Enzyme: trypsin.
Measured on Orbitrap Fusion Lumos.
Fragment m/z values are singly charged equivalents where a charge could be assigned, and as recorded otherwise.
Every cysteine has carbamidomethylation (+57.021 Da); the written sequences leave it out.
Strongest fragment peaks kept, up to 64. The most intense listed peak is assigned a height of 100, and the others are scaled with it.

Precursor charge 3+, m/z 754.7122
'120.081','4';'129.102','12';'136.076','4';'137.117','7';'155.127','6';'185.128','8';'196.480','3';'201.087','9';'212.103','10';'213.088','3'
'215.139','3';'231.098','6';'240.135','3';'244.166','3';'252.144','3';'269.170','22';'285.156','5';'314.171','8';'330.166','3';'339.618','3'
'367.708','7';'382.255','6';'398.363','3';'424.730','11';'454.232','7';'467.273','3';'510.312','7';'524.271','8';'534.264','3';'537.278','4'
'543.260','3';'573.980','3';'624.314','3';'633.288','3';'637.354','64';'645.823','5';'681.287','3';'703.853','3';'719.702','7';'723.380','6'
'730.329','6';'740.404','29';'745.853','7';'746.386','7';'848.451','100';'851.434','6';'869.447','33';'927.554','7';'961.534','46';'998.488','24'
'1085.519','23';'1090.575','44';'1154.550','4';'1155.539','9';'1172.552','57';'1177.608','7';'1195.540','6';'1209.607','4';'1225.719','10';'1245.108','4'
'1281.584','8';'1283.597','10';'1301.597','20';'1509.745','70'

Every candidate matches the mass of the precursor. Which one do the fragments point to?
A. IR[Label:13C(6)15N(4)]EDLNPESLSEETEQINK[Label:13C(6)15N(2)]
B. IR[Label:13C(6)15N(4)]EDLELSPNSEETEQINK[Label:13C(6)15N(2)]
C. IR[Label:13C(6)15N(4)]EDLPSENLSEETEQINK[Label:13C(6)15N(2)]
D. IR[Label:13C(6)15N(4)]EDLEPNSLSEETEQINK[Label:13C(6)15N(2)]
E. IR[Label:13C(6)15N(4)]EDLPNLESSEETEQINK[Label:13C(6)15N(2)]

The answer is E. Matched ions (b and y): 14 for A, 12 for B, 13 for C, 12 for D and 19 for E.

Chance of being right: 0.99
Identified fragments:
848.45 b7
637.35 b5
1172.55 y10
961.53 b8
1090.58 b9
869.45 y7
740.40 y6
998.49 y8
1085.52 y9
269.17 y2
1301.60 y11
424.73 b7++
212.10 int(PN)
524.27 b4
367.71 b6++
454.23 int(PNLE)
137.12 y1-H2O
1177.61 b10
510.31 y4
851.43 y7-H2O
155.13 y1
231.10 int(ET)
723.38 y6-NH3
382.26 y3
537.28 b9-NH3++
1154.55 y10-H2O
543.26 y9++
624.31 b11-NH3++
330.17 int(LES)
534.26 y9-H2O++
252.14 y2-NH3
213.09 int(ET-H2O)